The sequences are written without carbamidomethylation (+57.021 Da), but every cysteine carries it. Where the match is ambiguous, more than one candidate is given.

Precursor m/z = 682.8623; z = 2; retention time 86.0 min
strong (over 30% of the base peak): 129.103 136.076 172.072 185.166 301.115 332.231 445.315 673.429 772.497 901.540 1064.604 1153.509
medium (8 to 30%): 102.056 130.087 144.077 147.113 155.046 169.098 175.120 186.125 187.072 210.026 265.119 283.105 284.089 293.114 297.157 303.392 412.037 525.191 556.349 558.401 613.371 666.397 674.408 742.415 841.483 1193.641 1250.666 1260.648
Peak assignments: y1 +K 147.113; y3 +GK 332.231; y4 +L 445.315; y5 +I 558.401; y6 +D 673.429; y7 +V 772.497; y8 +E 901.540; y9 +Y 1064.604; y10 +E 1193.641; y11 +G 1250.666; b2 +NG 172.072; b3 +E 301.115; y1-H2O 129.103; y1-NH3 130.087; b2-NH3 155.046; b3-H2O 283.105; b3-NH3 284.089; a2 144.077; internal-GK 186.125; internal-GE 187.072; internal-EY-CO 265.119; internal-EY 293.114; imm. E 102.056; imm. Y 136.076
Best match: NGEYEVDILGKK (99%)
Modifications: none | Chemical formula: C60H97N15O21 | Calculated mass: 1363.6983 Da | Precursor error: +8.6 ppm | Intensity explained: 75% | Bond coverage: 10 of 11 | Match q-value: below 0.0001 | Stretches of unproven order: G10-K11

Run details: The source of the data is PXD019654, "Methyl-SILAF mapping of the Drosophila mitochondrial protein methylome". Species sampled: Drosophila melanogaster. Protease: trypsin. Note that fragmentation was by HCD.